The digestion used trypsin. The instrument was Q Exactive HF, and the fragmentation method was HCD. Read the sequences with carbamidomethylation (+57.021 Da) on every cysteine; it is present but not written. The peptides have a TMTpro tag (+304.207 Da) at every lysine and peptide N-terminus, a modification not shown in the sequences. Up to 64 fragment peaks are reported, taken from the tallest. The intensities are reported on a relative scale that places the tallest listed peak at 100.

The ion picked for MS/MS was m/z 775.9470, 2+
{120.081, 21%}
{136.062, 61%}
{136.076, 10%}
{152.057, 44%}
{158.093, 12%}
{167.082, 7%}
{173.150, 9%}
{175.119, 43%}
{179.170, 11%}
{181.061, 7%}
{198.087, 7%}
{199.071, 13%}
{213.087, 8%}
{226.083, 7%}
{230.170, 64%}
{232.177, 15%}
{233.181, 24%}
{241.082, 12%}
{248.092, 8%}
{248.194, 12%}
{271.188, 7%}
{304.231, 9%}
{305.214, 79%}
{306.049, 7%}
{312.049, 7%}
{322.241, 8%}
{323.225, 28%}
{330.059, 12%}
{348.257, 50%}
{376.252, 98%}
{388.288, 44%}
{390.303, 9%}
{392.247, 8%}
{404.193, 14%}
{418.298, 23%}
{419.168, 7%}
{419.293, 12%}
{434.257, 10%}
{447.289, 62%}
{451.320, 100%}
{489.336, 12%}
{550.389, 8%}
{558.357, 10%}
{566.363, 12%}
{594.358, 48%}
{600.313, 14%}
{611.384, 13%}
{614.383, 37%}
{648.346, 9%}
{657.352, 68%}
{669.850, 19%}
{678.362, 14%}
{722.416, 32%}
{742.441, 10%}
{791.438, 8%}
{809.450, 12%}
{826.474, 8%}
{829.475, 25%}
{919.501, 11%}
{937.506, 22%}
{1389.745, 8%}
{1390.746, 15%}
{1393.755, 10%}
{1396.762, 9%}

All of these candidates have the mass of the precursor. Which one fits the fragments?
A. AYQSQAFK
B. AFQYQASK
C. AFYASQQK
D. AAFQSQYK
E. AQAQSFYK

Option D.

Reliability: firm
Peak labels:
- y_1, 451.320
- b_1, 376.252
- tag ion, 305.214
- b_2, 447.289
- a_1, 348.257
- b_3, 594.358
- y_2, 614.383
- b_4, 722.416
- y_4, 829.475
- b_6, 937.506
- imm(F), 120.081
- a_2, 419.293
- a_3, 566.363
- b_5, 809.450
- b_6-H2O, 919.501
- imm(Y), 136.076
- y_3, 742.441
- b_5-H2O, 791.438